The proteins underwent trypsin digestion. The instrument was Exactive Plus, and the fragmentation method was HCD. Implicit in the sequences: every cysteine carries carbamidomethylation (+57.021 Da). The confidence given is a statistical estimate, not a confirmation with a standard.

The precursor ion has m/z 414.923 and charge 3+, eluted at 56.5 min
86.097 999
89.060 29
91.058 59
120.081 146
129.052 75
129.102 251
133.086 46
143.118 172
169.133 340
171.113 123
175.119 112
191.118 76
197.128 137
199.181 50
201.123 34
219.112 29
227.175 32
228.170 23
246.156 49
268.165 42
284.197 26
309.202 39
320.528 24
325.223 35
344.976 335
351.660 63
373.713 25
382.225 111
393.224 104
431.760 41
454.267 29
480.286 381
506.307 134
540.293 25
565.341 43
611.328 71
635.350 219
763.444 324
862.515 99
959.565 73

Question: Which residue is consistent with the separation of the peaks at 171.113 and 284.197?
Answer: Subtraction gives 113.084, which matches the residue mass of leucine or isoleucine (L/I) (113.084).

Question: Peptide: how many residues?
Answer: 11 amino acid residues.

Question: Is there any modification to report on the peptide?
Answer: Modifications to report: none.

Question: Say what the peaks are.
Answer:
175.119  y1
246.156  y2
393.224  y3
506.307  y4
635.350  y5
763.444  y6
382.225  y6^2
862.515  y7
431.760  y7^2
959.565  y8
480.286  y8^2
320.528  y8^3
565.341  y10^2
171.113  b2
284.197  b3
373.713  y6-NH3^2
143.118  a2
169.133  int(PV-CO)
191.118  int(FA-CO)
197.128  int(PV)
219.112  int(FA)
228.170  int(VK)
268.165  int(GLP)
325.223  int(PVK)
454.267  int(PVKE)
86.097  immonium L/I
120.081  immonium F

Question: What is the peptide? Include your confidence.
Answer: LGLPVKEIFAR [high, 99%]